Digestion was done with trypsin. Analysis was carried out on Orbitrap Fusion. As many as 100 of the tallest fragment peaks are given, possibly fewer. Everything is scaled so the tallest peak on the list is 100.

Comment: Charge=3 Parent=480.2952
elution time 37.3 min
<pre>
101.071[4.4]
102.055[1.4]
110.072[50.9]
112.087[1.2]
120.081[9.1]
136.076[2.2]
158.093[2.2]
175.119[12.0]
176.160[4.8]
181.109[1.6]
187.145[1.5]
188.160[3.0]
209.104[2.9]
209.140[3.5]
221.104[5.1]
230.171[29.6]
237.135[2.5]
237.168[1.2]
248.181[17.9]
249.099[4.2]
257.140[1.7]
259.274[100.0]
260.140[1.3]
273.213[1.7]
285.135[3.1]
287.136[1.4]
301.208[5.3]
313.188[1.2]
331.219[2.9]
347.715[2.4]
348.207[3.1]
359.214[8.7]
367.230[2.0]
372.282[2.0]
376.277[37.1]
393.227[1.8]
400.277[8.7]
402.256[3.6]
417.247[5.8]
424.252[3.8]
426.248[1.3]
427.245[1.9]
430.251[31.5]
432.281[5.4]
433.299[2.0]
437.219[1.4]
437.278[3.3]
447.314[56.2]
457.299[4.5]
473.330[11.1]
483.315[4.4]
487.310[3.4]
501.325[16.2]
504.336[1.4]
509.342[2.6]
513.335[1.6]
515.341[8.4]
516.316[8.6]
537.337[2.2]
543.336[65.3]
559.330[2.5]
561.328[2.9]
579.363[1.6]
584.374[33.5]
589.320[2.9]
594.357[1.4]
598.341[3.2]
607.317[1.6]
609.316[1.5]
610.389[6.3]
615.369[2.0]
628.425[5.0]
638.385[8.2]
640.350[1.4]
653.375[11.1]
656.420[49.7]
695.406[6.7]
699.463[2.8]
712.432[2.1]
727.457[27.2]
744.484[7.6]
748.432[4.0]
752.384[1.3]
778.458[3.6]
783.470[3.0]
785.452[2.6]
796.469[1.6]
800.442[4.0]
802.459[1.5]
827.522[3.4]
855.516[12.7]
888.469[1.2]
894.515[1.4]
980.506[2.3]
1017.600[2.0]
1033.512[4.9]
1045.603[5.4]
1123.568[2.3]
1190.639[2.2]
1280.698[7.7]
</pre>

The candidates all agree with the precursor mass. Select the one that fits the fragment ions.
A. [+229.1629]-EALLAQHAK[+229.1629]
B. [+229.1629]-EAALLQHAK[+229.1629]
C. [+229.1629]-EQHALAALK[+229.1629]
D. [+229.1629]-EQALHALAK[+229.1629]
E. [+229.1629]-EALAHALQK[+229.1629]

A.

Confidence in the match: 0.90
Peak assignments:
101.071 → immonium Q
102.055 → immonium E
110.072 → immonium H
181.109 → int HA-CO
209.104 → int HA
230.171 → intact tag
313.188 → int LAQ
331.219 → a1
348.207 → y4-NH3 2+
359.214 → b1
376.277 → y1
402.256 → a2
430.251 → b2
447.314 → y2
515.341 → a3
543.336 → b3
584.374 → y3
628.425 → a4
656.420 → b4
695.406 → y4-NH3
699.463 → a5
712.432 → y4
727.457 → b5
783.470 → y5
827.522 → a6
855.516 → b6
1045.603 → b8-H2O